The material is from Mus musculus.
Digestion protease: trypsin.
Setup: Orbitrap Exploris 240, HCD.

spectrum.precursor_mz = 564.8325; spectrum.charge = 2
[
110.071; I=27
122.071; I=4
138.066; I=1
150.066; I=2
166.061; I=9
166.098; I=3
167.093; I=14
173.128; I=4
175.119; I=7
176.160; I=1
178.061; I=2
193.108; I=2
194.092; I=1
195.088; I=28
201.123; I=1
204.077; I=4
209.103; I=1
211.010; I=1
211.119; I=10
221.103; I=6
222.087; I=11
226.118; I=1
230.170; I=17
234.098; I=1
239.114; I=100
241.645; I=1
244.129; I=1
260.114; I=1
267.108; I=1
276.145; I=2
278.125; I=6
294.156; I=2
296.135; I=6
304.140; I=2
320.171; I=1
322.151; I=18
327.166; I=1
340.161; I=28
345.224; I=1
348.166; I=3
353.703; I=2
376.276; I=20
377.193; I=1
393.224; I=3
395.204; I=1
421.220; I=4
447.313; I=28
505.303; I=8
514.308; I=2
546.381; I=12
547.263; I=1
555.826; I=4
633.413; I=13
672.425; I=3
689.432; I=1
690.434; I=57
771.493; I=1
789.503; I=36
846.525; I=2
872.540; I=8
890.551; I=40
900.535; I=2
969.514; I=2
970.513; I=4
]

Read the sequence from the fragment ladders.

Since the precursor at m/z 564.8325 has charge 2+, its neutral mass is 1127.650 Da.

From the C-terminus, the y series, with water plus one proton (19.018) as its origin:
y1 376.276: +357.258 = K(+229.16)
y2 447.313: +71.037 = A
y3 546.381: +99.068 = V
y4 633.413: +87.032 = S
y5 690.434: +57.021 = G
y6 789.503: +99.069 = V
y7 890.551: +101.048 = T
What is left from the last y ion to MH+: 238.11 = possibly H + T

Here is the b series, read from the N-terminus and starting from a proton (1.007):
b2 239.114: +238.107 = possibly H + T
b3 340.161: +101.047 = T

Partial sequence: <gap 238.107>TVGSVAK(tmt).

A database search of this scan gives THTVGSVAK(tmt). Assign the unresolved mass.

238.107: TH, 238.107 by calculation
Total: 1127.650 Da calculated, 1127.650 Da from the precursor.

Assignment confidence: very strong
Ions assigned: y1 = 376.276 | y2 = 447.313 | y3 = 546.381 | y4 = 633.413 | y5 = 690.434 | y6 = 789.503 | y7 = 890.551 | y8++ = 514.308 | b2 = 239.114 | b3 = 340.161 | y5-H2O = 672.425 | y6-H2O = 771.493 | y7-H2O = 872.540 | y8-H2O++ = 505.303 | b2-H2O = 221.103 | b3-H2O = 322.151 | b4-H2O = 421.220 | a2 = 211.119 | prec-H2O++ = 555.826 | int(TV-CO) = 173.128 | int(TV) = 201.123 | int(VGS-H2O) = 226.118 | int(VGS) = 244.129 | int(HTVG) = 395.204 | Imm-H = 110.071 | tag ion = 230.170